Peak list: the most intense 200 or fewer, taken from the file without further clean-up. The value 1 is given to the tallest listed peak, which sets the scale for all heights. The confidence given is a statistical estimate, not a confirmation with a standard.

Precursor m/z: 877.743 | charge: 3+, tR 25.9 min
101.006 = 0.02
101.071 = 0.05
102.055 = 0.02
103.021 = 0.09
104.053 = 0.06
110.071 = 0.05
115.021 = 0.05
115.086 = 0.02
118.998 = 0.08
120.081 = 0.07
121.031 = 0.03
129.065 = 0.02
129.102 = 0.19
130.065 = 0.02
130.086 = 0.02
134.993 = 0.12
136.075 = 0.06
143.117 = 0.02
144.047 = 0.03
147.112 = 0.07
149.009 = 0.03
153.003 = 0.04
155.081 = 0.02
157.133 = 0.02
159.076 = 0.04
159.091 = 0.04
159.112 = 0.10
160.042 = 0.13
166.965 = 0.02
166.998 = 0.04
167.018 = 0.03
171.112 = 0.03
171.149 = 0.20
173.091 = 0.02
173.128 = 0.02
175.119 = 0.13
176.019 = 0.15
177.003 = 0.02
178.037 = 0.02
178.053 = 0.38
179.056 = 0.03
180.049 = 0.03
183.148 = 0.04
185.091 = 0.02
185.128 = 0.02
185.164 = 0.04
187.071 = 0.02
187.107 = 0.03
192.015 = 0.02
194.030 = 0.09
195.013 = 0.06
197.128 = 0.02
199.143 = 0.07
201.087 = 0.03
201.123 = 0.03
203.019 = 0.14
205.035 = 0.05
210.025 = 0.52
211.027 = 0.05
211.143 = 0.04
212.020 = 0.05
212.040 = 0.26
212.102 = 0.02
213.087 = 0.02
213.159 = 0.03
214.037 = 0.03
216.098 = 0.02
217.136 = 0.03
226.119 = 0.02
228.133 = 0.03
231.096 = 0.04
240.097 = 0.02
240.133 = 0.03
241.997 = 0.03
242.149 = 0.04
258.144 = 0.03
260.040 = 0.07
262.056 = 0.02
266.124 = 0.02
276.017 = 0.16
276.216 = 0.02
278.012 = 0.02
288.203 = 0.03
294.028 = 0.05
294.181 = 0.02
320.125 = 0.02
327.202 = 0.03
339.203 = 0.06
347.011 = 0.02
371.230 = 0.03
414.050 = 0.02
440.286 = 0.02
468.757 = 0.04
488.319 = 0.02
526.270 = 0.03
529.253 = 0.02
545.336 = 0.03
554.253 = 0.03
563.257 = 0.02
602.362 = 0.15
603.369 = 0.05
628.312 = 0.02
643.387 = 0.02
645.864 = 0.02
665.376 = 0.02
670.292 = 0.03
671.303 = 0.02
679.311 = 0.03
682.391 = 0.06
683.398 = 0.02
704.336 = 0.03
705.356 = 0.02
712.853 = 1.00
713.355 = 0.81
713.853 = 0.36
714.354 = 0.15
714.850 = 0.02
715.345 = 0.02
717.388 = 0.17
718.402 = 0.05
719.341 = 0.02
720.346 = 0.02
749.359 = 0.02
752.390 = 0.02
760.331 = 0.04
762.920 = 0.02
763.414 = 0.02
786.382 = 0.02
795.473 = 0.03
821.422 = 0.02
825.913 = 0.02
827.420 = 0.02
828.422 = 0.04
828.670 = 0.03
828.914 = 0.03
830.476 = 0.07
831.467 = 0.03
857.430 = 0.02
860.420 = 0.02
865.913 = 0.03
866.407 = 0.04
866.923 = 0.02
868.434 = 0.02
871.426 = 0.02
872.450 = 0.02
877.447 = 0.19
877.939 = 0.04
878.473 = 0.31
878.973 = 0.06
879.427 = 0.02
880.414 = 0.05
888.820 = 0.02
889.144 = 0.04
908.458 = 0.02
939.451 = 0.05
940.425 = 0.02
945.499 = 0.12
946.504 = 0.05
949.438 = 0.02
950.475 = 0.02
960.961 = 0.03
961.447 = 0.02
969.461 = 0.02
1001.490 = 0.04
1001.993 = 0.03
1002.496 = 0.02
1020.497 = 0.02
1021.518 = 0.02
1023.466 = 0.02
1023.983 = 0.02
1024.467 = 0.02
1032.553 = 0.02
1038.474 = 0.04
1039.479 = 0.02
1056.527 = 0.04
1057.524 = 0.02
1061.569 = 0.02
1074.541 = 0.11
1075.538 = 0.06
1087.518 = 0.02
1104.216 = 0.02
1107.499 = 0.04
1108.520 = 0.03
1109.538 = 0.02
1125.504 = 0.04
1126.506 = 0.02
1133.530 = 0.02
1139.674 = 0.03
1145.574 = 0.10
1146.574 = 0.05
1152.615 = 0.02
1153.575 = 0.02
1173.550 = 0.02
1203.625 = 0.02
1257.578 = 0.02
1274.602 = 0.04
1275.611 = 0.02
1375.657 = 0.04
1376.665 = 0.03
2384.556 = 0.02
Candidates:
1. LQQHQNMSASMTEAEDLDGGSLLR | 0.99
PTMs: none | Molecular formula: C106H175N33O41S2 | Calculated monoisotopic mass: 2630.2065 Da | Intensity explained: 17% | Bond coverage: 17 of 23 | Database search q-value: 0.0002 | Measured neutral mass: 2630.207 Da
Peak annotations:
- imm(Q), 101.071
- imm(E), 102.055
- imm(M), 104.053
- imm(H), 110.071
- y1, 175.119
- b2, 242.149
- y2, 288.203
- y4, 488.319
- y10-NH3^2, 529.253
- y5, 545.336
- b10-H2O^2, 554.253
- b10^2, 563.257
- y6, 602.362
- y6 13C, 603.369
- b12-H2O^2, 670.292
- b12^2, 679.311
- y7, 717.388
- b6, 749.359
- y8, 830.476
- b7, 880.414
- y9, 945.499
- y9 13C, 946.504
- b8-H2O, 949.438
- b9, 1038.474
- b9 13C, 1039.479
- y10-H2O, 1056.527
- y10-H2O 13C, 1057.524
- y10, 1074.541
- y10 13C, 1075.538
- b10-H2O, 1107.499
- b10, 1125.504
- b10 13C, 1126.506
- y11, 1145.574
- y11 13C, 1146.574
- y12-NH3, 1257.578
- y12, 1274.602
- y12 13C, 1275.611
- y13, 1375.657
- y13 13C, 1376.665

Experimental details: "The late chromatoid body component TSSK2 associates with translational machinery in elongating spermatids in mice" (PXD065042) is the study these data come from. The sample under study is from Mus musculus. The study asks what the late chromatoid body does in elongating mouse spermatids, by identifying proteins that interact with its marker kinase TSSK2. TSSK2 complexes were immunoprecipitated from adult mouse testis lysate in two replicates and compared with a control mouse IgG immunoprecipitation by LC-MS/MS. Conditions of this sample: strain: C57BL/6; material: testis lysate; treatment: anti-TSSK2 immunoprecipitation; extract: co-immunoprecipitation on Protein G beads. Cleaved with trypsin. Fragmentation: HCD; instrument: Q Exactive HF.